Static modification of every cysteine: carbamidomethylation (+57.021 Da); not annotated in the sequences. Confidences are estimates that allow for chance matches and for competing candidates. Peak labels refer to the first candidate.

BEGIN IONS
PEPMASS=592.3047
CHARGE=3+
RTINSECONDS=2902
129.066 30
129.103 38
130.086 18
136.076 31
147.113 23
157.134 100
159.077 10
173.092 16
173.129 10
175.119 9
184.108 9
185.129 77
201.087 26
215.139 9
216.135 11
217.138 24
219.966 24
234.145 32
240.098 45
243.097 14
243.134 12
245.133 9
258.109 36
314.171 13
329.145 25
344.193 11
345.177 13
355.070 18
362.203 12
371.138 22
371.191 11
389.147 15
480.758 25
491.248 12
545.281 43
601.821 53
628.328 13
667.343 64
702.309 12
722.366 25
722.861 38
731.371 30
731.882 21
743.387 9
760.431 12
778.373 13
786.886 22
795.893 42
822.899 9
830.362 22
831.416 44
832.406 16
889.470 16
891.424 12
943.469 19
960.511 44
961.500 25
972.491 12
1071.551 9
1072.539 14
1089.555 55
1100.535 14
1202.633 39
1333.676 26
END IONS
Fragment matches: {"y1-H2O": 129.103, "y1-NH3": 130.086, "y1": 147.113, "a2": 157.134, "y3-NH3^2": 173.092, "b2": 185.129, "int AE": 201.087, "int LE-CO": 215.139, "y2-H2O": 216.135, "int ML-CO": 217.138, "y2": 234.145, "int EQ-H2O": 240.098, "int LE": 243.134, "int ML": 245.133, "int EQ": 258.109, "b3": 314.171, "int AEQ": 329.145, "y3-H2O": 344.193, "y3-NH3": 345.177, "y3": 362.203, "int EQM-H2O": 371.138, "int IEQ": 371.191, "int EQM": 389.147, "y8^2": 480.758, "y4": 491.248, "y9^2": 545.281, "y10^2": 601.821, "y11^2": 667.343, "y12-H2O^2": 722.366, "y12-NH3^2": 722.861, "y12^2": 731.371, "y6": 760.431, "y13-H2O^2": 786.886, "y13^2": 795.893, "y14-NH3^2": 822.899, "y14^2": 831.416, "y7": 889.470, "y8": 960.511, "y9-H2O": 1071.551, "y9": 1089.555, "y10": 1202.633, "y11": 1333.676}
Best match: LAEQMLEAERIEQSK (prob. 99%)
Theoretical neutral mass: 1773.8931 Da; Explained intensity: 77%; Protein match: Mitochondrial import inner membrane translocase subunit TIM50-C (ttm50, Q9W4V8); Protein positions: 399-413; Protein's organism: Drosophila melanogaster

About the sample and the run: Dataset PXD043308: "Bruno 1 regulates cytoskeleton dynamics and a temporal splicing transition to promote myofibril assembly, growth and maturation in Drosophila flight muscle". organism=Drosophila melanogaster. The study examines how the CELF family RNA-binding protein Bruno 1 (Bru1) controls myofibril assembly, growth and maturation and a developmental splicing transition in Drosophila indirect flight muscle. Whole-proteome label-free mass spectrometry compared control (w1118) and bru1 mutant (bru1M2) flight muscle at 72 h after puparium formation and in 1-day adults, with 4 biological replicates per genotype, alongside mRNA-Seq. Sample details: material: flight muscle. Protease: trypsin. Fragmentation: HCD; instrument: Q Exactive HF.